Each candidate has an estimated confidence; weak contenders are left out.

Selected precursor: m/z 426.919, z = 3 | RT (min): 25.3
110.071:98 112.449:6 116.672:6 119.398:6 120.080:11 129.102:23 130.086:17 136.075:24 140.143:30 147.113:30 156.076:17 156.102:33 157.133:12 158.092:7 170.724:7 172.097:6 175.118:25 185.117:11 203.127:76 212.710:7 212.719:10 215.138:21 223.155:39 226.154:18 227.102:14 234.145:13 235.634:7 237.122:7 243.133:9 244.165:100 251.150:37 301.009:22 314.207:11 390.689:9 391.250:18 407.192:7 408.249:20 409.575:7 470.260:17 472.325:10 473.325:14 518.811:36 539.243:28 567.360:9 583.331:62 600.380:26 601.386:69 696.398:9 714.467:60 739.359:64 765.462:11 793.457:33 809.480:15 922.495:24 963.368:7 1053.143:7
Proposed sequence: LEK(lac)RPIPEPK (prob. 0.90)
Formula: C58H99N15O17 | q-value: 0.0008 | Protein match: Sorbitol dehydrogenase (LOC113212533, A0A6J1T8Q8) | Location: 20-29 | Neutral mass: 1277.735 Da
Fragment annotation: 129.10 y1-H2O | 130.09 y1-NH3 | 147.11 y1 | 215.14 a2 | 226.15 y2-H2O | 235.63 y4++ | 243.13 b2 | 244.17 y2 | 470.26 y4 | 518.81 y8++ | 567.36 internal K(lac)RPI | 583.33 y9++ | 696.40 b5 | 809.48 b6

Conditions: Species: Frankliniella sp. BIOUG14947-G11. Sample conditions: material: whole insect; extract: anti-lactyllysine immunoaffinity enrichment. The peptides come from proteins digested with trypsin. Mass spectrometer: Q Exactive HF. Fragmentation method: HCD.